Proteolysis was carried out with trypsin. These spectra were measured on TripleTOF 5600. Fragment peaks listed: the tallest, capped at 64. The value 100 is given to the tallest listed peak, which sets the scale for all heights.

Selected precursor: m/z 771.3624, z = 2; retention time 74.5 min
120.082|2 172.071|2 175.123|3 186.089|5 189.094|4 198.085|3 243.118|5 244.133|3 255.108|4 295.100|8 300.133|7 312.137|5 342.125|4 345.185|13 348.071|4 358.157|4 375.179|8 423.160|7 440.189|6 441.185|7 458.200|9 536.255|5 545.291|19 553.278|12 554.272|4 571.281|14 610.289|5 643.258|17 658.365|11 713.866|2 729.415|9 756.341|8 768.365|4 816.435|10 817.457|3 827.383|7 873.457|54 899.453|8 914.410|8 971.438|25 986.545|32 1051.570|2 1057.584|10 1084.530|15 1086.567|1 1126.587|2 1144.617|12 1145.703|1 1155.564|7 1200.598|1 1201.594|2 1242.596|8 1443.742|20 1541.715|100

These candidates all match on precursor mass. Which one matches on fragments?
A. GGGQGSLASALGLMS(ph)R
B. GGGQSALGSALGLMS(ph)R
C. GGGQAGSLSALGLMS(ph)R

Candidate B: GGGQSALGSALGLMS(ph)R. Match counts for b and y ions: 9 for A, 14 for B and 9 for C.

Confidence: 0.99
Fragment assignments: {"172.07": "b3", "186.09": "internal GQ", "300.13": "b4", "375.18": "y3-H3PO4", "440.19": "b6-H2O", "458.20": "b6", "545.29": "y5-H3PO4", "553.28": "b7-H2O", "571.28": "b7", "610.29": "b8-H2O", "643.26": "y5", "658.37": "y6-H3PO4", "729.42": "y7-H3PO4", "756.34": "y6", "768.37": "b10-H2O", "816.44": "y8-H3PO4", "827.38": "y7", "873.46": "y9-H3PO4", "899.45": "b11", "914.41": "y8", "971.44": "y9", "986.55": "y10-H3PO4", "1051.57": "b13-H2O", "1057.58": "y11-H3PO4", "1084.53": "y10", "1144.62": "y12-H3PO4", "1155.56": "y11", "1200.60": "b14", "1242.60": "y12", "1541.72": "precursor"}